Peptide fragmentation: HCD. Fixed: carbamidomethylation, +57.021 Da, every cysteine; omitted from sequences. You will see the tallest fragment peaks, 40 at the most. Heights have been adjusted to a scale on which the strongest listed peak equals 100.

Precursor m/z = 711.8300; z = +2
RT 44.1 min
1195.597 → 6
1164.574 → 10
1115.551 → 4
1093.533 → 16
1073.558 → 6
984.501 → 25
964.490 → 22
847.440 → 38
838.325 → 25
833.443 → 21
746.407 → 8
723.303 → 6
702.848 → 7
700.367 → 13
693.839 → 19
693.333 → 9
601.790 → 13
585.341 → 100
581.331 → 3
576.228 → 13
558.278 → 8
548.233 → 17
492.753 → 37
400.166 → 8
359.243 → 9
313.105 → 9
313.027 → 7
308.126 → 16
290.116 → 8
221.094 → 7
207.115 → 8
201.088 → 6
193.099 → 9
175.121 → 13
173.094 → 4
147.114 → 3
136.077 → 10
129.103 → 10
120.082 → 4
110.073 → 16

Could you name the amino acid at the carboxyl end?
It is arginine (R).

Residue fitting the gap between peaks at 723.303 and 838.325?
The peaks are 115.022 apart, matching aspartate (D) with residue mass 115.027.

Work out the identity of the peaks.
ion	m/z
y1 +R	175.12
y3 +AI	359.24
y5 +PE	585.34
y6 +D	700.37
y7 +F	847.44
y8 +H	984.50
y8²⁺	492.75
y9 +M	1115.55
y9²⁺	558.28
y10²⁺ +S	601.79
b2 +GY	221.09
b3 +S	308.13
b5 +MH	576.23
b6 +F	723.30
b7 +D	838.33
b3-H2O	290.12
a2	193.10
a5	548.23
internal EA-CO	173.09
internal EA	201.09
internal HFD	400.17
Imm-H	110.07
Imm-F	120.08
Imm-Y	136.08

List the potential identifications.
GYSMHFDPEAIR
Confidence: 99%

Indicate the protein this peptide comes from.
BMP/retinoic acid-inducible neural-specific protein 3 (BRINP3, Q76B58), residues 670 to 681.

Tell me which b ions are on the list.
b2, b3, b5, b6 and b7.

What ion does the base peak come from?
m/z 585.341 is assigned as y5, that is, the last 5 residues (PEAIR), charge 1+.